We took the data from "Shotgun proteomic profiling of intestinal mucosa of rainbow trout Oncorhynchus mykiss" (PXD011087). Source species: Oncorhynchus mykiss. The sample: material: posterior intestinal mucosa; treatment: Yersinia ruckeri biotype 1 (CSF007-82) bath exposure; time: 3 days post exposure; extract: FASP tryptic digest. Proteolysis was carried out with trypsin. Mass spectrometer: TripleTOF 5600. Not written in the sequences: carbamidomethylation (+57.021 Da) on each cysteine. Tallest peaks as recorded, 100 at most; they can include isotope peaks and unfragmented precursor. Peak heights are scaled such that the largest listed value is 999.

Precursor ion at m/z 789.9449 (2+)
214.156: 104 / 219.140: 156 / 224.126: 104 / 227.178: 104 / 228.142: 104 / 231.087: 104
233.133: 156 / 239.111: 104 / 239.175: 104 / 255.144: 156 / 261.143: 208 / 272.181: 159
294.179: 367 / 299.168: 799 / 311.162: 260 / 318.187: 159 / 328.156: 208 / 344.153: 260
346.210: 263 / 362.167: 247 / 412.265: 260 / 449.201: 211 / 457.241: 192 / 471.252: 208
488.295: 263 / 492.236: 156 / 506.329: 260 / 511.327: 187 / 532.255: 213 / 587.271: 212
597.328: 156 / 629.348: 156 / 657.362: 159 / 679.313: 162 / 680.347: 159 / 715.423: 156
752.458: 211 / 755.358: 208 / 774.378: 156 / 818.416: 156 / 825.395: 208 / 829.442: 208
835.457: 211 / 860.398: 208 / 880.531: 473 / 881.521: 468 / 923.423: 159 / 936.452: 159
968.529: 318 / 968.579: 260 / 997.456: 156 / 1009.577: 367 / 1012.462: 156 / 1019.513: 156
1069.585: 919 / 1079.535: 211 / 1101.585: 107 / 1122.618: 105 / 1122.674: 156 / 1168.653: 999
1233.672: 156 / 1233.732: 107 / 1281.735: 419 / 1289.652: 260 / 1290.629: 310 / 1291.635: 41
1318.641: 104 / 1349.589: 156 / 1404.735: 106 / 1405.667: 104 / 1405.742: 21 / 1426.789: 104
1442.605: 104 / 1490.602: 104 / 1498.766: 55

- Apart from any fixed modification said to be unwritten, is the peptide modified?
  No, nothing to report.

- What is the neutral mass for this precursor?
  Using (m/z − 1.00728) × 2, the mass is 1577.875 Da.

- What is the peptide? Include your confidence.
  VTQQLEGAFVLVFK - 0.99

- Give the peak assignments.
  294.179,y2
506.329,y4
752.458,y6
412.265,y7^2
880.531,y8
1009.577,y9
1122.674,y10
457.241,b4
1233.672,y11-NH3
1168.653,b11-H2O

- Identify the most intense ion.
  m/z 1168.653 is due to b11-H2O, that is, the first 11 residues (VTQQLEGAFVL), charge 1+ after loss of water.

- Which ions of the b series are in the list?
  b4.